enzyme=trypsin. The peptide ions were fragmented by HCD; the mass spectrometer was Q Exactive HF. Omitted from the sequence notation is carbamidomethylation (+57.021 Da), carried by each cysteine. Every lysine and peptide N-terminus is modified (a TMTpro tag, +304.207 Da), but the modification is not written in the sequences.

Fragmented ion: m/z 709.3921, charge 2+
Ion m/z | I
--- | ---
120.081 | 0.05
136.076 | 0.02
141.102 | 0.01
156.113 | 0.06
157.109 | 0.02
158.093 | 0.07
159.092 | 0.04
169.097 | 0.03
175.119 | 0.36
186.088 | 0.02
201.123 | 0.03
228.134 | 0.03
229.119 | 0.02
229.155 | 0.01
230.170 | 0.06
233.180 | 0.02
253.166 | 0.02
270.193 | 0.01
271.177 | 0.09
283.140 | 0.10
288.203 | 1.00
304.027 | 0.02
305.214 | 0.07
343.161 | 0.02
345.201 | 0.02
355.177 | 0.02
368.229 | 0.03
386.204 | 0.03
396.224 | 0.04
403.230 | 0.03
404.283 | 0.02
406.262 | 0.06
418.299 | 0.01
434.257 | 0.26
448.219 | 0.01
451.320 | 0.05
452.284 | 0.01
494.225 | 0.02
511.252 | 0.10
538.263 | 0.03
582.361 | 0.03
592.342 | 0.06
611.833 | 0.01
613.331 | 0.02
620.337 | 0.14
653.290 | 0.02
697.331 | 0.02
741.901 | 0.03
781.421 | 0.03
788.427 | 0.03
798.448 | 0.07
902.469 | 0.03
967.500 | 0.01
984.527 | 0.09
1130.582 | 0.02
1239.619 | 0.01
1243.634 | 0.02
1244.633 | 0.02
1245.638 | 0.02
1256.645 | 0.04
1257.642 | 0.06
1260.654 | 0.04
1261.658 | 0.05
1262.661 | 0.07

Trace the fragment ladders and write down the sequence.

Since the precursor at m/z 709.3921 has charge 2+, its neutral mass is 1416.770 Da.

y series, C-terminal end first, starting from the mass of water plus a proton (19.018):
y1 175.119: +156.101 = R
y2 288.203: +113.084 = L/I
y3 403.230: +115.027 = D
y? 798.448: +395.218 = a gap of unknown composition
y? 984.527: +186.079 = W
Between the last y ion and the whole peptide (MH+): 433.25 = E with the terminal +304.21

b ions read from the N-terminal end; the starting point is a proton (1.007):
b1 434.257: +433.250 = E with the terminal +304.21
b2 620.337: +186.080 = W
b4 788.427: +168.090 = maybe A + P; order not shown
b5 902.469: +114.042 = N
b7 1130.582: +228.113 = maybe D + L/I, or E + V, or M + P; order not shown
Spacing between the final b ion and MH+ minus water: 269.18 = maybe L/I + R; order not shown

Joining the ladders at b 902.469 and y 403.230: 113.09 = L/I

So far the sequence reads EW[168.090]NLDLR, with masses in place of the unread parts. Mass does not tell L from I, so L stands for either.

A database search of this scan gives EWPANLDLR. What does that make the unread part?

- PA: calculated 168.090, observed 168.090
The whole peptide comes to 1416.769 Da, against 1416.770 measured.

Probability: 0.99
Annotation: 141.102 [internal PA-CO], 157.109 [y1-H2O], 158.093 [y1-NH3], 159.092 [imm W], 169.097 [internal PA], 175.119 [y1], 186.088 [internal AN], 201.123 [internal LD-CO], 228.134 [internal NL], 229.119 [internal LD], 270.193 [y2-H2O], 271.177 [y2-NH3], 283.140 [internal PAN], 288.203 [y2], 305.214 [cleaved tag], 343.161 [internal NLD], 355.177 [internal WPA], 386.204 [y3-NH3], 396.224 [internal PANL], 403.230 [y3], 406.262 [a1], 434.257 [b1], 511.252 [internal PANLD], 592.342 [a2], 613.331 [y5-NH3], 620.337 [b2], 781.421 [y7-NH3], 788.427 [b4], 798.448 [y7], 902.469 [b5], 967.500 [y8-NH3], 984.527 [y8], 1130.582 [b7]